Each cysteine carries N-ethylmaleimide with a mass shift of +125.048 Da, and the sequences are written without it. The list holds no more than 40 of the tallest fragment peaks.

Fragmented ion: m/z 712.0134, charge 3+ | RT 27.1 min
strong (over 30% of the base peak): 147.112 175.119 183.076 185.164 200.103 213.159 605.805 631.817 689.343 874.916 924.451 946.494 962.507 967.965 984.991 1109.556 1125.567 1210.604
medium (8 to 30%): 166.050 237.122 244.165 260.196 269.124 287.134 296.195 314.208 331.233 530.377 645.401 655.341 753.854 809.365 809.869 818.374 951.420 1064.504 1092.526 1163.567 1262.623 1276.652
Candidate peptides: {"AQSVLEEDHYGMEDVKKR": "99%"}
PTMs: none | Mass error: +1.1 ppm | Bond coverage: 11 of 17 | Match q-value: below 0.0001 | From protein: Lon protease homolog, mitochondrial (Lonp1, Q924S5) | Measured neutral mass: 2133.018 Da | Order not fixed by the main ion series: A1-Q2, E7-D8, G11-E13, V15-K17
Peak annotations: y1 175.119, b2-NH3 183.076, internal VL-CO 185.164, b2 200.103, internal VL 213.159, b3-H2O 269.124, b3 287.134, y4 530.377, y10^2 631.817, y5 645.401, y12^2 753.854, y13-H2O^2 809.365, y13-NH3^2 809.869, y13^2 818.374, y14^2 874.916, y15^2 924.451, y8 962.507, y16^2 967.965, y9 1125.567, y10 1262.623

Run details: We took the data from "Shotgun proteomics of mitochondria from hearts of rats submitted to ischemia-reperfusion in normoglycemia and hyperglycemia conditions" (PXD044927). organism=Rattus norvegicus. The sample: material: cardiac mitochondria; treatment: ex vivo ischemia-reperfusion; medium: hyperglycemic Krebs-Henseleit buffer. Proteolysis was carried out with trypsin. The instrument in this experiment was Q Exactive HF.